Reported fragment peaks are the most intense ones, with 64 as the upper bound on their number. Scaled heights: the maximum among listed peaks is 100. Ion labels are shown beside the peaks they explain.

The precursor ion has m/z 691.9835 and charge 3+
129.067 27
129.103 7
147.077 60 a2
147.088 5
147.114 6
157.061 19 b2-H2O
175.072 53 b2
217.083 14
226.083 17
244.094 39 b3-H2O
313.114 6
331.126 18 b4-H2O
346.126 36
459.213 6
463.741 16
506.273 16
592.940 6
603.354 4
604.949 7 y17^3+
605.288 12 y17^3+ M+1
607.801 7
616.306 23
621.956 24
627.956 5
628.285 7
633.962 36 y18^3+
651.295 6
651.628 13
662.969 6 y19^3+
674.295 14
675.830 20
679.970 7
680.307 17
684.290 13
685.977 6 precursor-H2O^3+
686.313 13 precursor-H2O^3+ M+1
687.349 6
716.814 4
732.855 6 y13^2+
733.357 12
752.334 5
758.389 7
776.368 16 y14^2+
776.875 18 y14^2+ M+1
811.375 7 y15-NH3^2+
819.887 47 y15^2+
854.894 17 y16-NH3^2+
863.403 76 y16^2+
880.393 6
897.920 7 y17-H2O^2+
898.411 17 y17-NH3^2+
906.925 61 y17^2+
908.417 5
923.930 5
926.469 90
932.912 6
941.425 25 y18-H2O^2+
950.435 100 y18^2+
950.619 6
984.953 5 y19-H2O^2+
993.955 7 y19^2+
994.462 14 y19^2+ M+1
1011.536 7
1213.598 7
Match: SSSSSSSASSQYHQGFQGVR, high, 90%
Modified residues: none; Chemical formula: C84H128N28O34; Monoisotopic mass: 2072.9148 Da; Mass error: +6.7 ppm; Intensity explained: 59%; Observed mass: 2072.929 Da; Residues whose order the peaks leave open: A8-R20

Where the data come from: Species: Homo sapiens. Fragmentation was done with HCD.